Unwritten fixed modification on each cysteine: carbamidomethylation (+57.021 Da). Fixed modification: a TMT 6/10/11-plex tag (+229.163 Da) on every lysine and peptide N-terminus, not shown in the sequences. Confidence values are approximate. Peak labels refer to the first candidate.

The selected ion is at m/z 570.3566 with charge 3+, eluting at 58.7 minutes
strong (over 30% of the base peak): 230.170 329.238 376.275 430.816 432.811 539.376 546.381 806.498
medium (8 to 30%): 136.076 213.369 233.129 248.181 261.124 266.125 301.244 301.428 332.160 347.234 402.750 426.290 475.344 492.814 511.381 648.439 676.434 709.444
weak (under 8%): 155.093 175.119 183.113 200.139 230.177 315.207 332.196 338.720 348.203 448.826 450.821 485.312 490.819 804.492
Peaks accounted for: y1+ at 376.275 | y2+ at 475.344 | y3+ at 546.381 | y4+ at 709.444 | y5+ at 806.498 | b1+ at 329.238 | b2+ at 426.290 | b3+ at 539.376 | b4+ at 676.434 | b4++ at 338.720 | b5+ at 804.492 | b5++ at 402.750 | a1+ at 301.244 | a3+ at 511.381 | a4+ at 648.439 | int PY-CO at 233.129 | int PY at 261.124 | int HQ at 266.125 | int PYA at 332.160 | int PLH at 348.203 | imm. Y at 136.076 | intact tag at 230.170
Peptide matches:
1. VPLHQVPYAVK (prob. 0.99)
PTMs: only the fixed ones
Elemental formula: C76[13C]8H135N17[15N]2O18
Calculated mass: 1708.0442 Da
Explained intensity: 70%
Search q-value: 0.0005
Source protein: Nucleolar protein 6 (Nol6, Q8R5K4)
Protein positions: 148-158
Neutral mass: 1708.048 Da

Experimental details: In terms of species, the sample is from Mus musculus. Recorded for this sample: run type: fraction series; material: hippocampus; time: 12 months of age; extract: RIPA-insoluble fraction (8 M urea, 2% SDS); tmt mix: wild type and N40K transgenic; fraction: 29. Protease: trypsin. The peptide ions were fragmented by HCD; the mass spectrometer was Q Exactive HF.